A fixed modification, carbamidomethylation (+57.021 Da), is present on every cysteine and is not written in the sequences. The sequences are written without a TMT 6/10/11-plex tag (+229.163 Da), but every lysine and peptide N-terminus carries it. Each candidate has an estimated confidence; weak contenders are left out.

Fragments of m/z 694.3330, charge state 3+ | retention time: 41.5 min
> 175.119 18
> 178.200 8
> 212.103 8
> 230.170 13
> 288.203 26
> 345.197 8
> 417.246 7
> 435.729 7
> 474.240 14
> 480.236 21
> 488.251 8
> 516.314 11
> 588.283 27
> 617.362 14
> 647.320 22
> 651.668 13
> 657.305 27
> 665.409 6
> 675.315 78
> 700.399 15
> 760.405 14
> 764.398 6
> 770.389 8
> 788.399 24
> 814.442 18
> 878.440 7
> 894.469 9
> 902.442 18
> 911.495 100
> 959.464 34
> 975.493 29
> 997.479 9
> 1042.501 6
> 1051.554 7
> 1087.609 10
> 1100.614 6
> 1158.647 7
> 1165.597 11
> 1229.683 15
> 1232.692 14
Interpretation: DENSINGM[Oxidation]PNM[Oxidation]TVELR
Confidence in the match: very strong
Lower-ranked matches: none found
Modified residues: oxidation on M8 and oxidation on M11
Molecular formula: C81[13C]4H142N23[15N]O32S2
Monoisotopic mass: 2079.9768 Da
Precursor mass error: +0.2 ppm
Protein match: Glycogen debranching enzyme (Agl, F8VPN4)
Protein's organism: Mus musculus
Measured neutral mass: 2079.977 Da
Order not fixed by the main ion series: none
Identified fragments: [(911.495, "y8-CH4SO"), (675.315, "b4"), (959.464, "b7"), (975.493, "y8"), (588.283, "b3"), (657.305, "b4-H2O"), (288.203, "y2"), (788.399, "b5"), (647.320, "a4"), (902.442, "b6"), (175.119, "y1"), (814.442, "y7-CH4SO"), (700.399, "y6-CH4SO"), (474.240, "b2"), (760.405, "a5"), (617.362, "y5"), (230.170, "whole tag"), (516.314, "y4"), (488.251, "y8²⁺"), (345.197, "b1"), (212.103, "internal PN"), (770.389, "b5-H2O"), (878.440, "y7"), (417.246, "y3"), (764.398, "y6"), (1042.501, "b8-CH4SO")]

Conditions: Origin (species): Mus musculus. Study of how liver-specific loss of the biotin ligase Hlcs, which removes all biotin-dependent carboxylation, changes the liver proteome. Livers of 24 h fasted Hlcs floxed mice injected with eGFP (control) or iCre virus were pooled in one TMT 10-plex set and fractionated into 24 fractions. Sample details: run type: fraction series; material: liver; genotype: Hlcs floxed; time: 24 h fasted; tmt mix: eGFP-injected control and iCre-injected Hlcs liver knockout; fraction: 4. Cleavage enzyme: trypsin. Precursors were fragmented using HCD; instrument: Orbitrap Fusion Lumos.